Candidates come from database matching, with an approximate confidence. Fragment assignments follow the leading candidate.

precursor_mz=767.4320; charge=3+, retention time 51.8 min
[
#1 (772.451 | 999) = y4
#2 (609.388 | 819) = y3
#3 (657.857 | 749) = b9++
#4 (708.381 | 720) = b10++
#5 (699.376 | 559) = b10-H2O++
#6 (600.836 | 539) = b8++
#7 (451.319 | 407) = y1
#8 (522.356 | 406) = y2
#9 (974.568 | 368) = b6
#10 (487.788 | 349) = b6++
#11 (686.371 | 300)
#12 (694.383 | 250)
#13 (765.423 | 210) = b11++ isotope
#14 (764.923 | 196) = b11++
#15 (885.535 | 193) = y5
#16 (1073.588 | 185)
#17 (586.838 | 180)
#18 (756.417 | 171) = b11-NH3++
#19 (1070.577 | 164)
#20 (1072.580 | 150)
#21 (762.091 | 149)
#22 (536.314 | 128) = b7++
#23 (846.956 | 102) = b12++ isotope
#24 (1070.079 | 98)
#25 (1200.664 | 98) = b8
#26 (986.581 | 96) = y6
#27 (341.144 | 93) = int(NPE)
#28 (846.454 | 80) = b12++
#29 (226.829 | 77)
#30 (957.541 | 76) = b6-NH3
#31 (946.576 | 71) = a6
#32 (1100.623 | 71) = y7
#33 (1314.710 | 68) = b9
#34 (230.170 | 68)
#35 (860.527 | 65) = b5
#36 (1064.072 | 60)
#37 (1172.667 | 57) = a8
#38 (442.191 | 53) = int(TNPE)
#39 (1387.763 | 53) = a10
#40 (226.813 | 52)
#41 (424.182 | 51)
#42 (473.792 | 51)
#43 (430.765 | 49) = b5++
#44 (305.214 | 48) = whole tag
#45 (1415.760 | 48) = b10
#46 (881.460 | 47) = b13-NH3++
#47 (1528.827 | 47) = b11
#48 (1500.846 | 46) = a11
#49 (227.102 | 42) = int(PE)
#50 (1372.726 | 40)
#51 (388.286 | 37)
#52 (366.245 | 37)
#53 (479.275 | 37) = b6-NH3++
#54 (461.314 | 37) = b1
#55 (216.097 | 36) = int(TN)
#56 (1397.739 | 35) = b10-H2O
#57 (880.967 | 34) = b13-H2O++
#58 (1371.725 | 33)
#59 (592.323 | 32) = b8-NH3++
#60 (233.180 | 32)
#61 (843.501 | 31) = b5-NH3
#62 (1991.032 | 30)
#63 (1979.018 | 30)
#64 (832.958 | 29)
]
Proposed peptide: (+304.21)-RQAVTNPENTIYSAK(+304.21)
Chance of being right: 99%
Close rivals: none close
Modified residues: a TMTpro tag on the N-terminus and a TMTpro tag on K15; Intensity explained: 80%; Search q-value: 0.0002; Protein: Chaperone protein DnaK (dnaK, Q6MNF8); Taxon: Bdellovibrio bacteriovorus; Neutral mass: 2299.274 Da; Order taken from the database: Q2-T5

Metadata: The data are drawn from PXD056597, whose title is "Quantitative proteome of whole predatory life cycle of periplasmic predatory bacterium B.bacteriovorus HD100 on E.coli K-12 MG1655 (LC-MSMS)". Sample organism: Bdellovibrio bacteriovorus HD100. Cleaved with trypsin. Instrument of acquisition: Orbitrap Fusion Lumos.